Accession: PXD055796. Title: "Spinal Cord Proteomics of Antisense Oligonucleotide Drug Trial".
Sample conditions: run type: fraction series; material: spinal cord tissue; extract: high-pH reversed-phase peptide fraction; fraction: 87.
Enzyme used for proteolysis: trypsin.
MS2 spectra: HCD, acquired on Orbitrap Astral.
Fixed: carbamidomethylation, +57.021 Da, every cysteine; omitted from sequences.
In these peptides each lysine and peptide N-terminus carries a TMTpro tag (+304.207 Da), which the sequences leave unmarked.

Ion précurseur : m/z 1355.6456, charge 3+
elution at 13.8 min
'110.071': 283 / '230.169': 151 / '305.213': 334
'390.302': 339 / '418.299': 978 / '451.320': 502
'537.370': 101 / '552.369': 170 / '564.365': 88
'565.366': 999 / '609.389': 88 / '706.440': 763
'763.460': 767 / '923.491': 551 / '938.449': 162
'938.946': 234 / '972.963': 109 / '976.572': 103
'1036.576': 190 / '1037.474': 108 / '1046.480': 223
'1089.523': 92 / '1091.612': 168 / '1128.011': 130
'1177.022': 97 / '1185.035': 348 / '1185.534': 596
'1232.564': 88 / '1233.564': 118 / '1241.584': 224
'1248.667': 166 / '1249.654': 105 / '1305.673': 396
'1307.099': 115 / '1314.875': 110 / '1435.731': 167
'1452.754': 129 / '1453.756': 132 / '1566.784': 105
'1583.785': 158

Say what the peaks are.
mz,ion
451.320,y1
552.369,y2
609.389,y3
706.440,y4
763.460,y5
923.491,y6
1036.576,y7
1248.667,y9
1305.673,y10
1452.754,y11
1583.785,y12
418.299,b1
565.366,b2
976.572,b6
1091.612,b7
1435.731,b10
1566.784,b11
938.449,b14++
1046.480,b16++
1128.011,b17++
1185.035,b18++
1241.584,b19++
1307.099,b20++
972.963,b15-H2O++
1037.474,b16-H2O++
1232.564,b19-H2O++
390.302,a1
537.370,a2
110.071,imm(H)
305.213,cleaved tag
938.946,b14++ 13C
1185.534,b18++ 13C
1453.756,y11 13C

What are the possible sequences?
LFPNSLDQTDMHGDSEYNIMFGPDICGPGTK (99%)

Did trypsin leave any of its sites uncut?
Missed sites: 0.

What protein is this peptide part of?
Calreticulin (CALR, P27797), residues 112 to 142.